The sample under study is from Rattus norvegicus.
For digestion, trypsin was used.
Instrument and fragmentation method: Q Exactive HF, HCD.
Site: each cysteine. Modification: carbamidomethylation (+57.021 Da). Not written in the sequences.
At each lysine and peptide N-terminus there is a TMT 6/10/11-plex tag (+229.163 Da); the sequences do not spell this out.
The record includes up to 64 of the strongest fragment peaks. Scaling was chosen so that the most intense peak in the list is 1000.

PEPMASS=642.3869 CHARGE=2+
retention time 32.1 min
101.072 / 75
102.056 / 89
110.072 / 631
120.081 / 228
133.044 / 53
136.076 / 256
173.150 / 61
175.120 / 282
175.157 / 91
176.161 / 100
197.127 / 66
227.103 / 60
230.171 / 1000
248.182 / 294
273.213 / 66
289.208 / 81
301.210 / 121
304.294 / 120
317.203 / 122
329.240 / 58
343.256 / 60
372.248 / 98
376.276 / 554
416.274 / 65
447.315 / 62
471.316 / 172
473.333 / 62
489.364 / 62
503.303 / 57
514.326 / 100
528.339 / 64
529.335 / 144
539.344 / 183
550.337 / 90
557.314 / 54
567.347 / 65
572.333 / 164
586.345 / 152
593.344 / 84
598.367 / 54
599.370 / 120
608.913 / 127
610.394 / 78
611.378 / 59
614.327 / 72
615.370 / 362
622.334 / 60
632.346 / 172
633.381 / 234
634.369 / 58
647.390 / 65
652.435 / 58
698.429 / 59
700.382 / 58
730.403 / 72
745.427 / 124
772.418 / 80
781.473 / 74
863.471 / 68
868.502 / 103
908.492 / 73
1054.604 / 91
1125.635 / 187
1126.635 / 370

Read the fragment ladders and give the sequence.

Precursor m/z 642.3869 at 2+ works out to 1282.759 Da neutral mass.

y series read C-terminus first; origin at water plus a proton (19.018):
y1 376.276: +357.258 = K(+229.16)
y2 539.344: +163.068 = Y
y3 652.435: +113.091 = L/I
y4 781.473: +129.038 = E
y5 868.502: +87.029 = S
From the final y ion to the full peptide (MH+): 415.26 = a gap that could be S + V, after taking off the terminal +229.16

For the b series, read from the N-terminus and start from a proton (1.007):
b1 317.203: +316.196 = S with the terminal +229.16
b2 416.274: +99.071 = V
b3 503.303: +87.029 = S
b4 632.346: +129.043 = E
b5 745.427: +113.081 = L/I
b6 908.492: +163.065 = Y
The last b ion falls 357.26 short of MH+ minus water, which corresponds to K(+229.16)

Match = SVSELYK, mass (calc.) = 1282.754 Da. The ladders do not distinguish L from I.

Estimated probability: 0.99
Fragment assignments:
m/z 376.276: y1
m/z 539.344: y2
m/z 652.435: y3
m/z 781.473: y4
m/z 868.502: y5
m/z 317.203: b1
m/z 416.274: b2
m/z 503.303: b3
m/z 632.346: b4
m/z 745.427: b5
m/z 908.492: b6
m/z 614.327: b4-H2O
m/z 289.208: a1
m/z 633.381: precursor-H2O²⁺
m/z 102.056: E immonium
m/z 136.076: Y immonium
m/z 230.171: whole tag